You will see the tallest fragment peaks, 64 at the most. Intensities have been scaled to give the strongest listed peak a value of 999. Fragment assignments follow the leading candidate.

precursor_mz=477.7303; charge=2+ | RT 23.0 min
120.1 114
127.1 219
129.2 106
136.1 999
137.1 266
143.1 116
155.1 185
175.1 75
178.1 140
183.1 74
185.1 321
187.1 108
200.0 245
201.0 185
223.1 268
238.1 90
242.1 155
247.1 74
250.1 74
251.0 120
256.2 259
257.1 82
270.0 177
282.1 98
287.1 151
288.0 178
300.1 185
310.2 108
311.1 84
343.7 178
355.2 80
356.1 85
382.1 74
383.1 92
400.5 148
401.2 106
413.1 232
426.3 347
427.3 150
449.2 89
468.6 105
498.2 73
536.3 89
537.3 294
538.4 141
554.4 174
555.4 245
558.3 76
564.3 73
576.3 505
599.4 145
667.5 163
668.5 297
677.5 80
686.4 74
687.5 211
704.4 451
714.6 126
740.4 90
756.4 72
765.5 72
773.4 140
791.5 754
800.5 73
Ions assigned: y1 (185.1), y2 (300.1), y3 (413.1), y4 (576.3), y5 (704.4), y6 (791.5), b2 (251.0), y2-H2O (282.1), y4-H2O (558.3), y5-H2O (686.4), y6-H2O (773.4), a2 (223.1), parent-H2O^2 (468.6)
Rank 1: YSQYLDR(+10)
Confidence: confident
PTMs: a heavy SILAC label on R7; Calculated mass: 953.4482 Da; Error: -2.3 ppm; Bond coverage: 6 of 6; Source protein: Spliceosome associated factor 3, U4/U6 recycling protein (SART3, Q15020); Protein positions: 350-356; Species: Homo sapiens; Stretches of unproven order: none

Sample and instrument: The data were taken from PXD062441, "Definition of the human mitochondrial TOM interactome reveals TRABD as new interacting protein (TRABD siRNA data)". The specimen is from Homo sapiens. Sample conditions: strain: HEK293 Flp-In T-REx; material: whole cell lysate; medium: SILAC DMEM high glucose with 10% dialyzed FBS; time: 72 h after siRNA transfection; silac mix: TRABD siRNA versus non-targeting siRNA. Proteins were cut into peptides with trypsin. Precursors were fragmented using HCD; instrument: Orbitrap Ascend. Fragment masses are of low resolution, good to about 0.5 m/z.